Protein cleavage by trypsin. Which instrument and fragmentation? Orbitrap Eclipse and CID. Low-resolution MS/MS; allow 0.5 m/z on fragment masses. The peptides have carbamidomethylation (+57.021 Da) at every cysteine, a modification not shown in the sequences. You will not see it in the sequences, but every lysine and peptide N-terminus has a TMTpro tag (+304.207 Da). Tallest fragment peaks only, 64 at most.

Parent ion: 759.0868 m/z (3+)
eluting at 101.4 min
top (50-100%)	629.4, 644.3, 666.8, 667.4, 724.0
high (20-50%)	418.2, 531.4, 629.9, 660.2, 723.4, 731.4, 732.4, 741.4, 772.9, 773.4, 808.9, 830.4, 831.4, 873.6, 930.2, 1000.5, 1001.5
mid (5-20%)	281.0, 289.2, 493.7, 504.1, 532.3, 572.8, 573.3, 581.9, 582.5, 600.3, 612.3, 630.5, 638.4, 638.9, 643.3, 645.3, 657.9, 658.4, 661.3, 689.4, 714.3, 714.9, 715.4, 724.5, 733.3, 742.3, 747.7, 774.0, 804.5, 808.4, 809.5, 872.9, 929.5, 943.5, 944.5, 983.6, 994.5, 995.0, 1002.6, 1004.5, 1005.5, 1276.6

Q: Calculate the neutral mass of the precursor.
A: Result 2274.239 Da; calc: (m/z − 1.00728) × 3.

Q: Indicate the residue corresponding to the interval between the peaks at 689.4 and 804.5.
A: A difference of 115.1 is observed; it matches aspartate (D), residue mass 115.0.

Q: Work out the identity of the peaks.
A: 289.2 -> y2 | 418.2 -> y3 | 531.4 -> y4 | 660.2 -> y5 | 731.4 -> y6 | 830.4 -> y7 | 943.5 -> y8 | 1000.5 -> y9 | 689.4 -> b4 | 804.5 -> b5 | 1004.5 -> b7 | 581.9 -> b9^2+ | 638.4 -> b10^2+ | 666.8 -> b11^2+ | 723.4 -> b12^2+ | 772.9 -> b13^2+ | 808.9 -> b14^2+ | 872.9 -> b15^2+ | 929.5 -> b16^2+ | 994.5 -> b17^2+ | 643.3 -> y5-17 | 572.8 -> b9-18^2+ | 629.4 -> b10-18^2+ | 657.9 -> b11-18^2+ | 714.3 -> y6-17 or b12-18^2+ | 532.3 -> y4 isotope | 661.3 -> y5 isotope | 732.4 -> y6 isotope | 831.4 -> y7 isotope

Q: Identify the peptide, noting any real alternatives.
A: DLGVDSLGTLGIVAELENR
Estimated probability: 0.99

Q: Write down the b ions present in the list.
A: b4, b5, b7, b9, b10, b11, b12, b13, b14, b15, b16 and b17.

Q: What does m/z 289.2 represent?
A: m/z 289.2: y2, the last 2 residues (NR), charge 1+.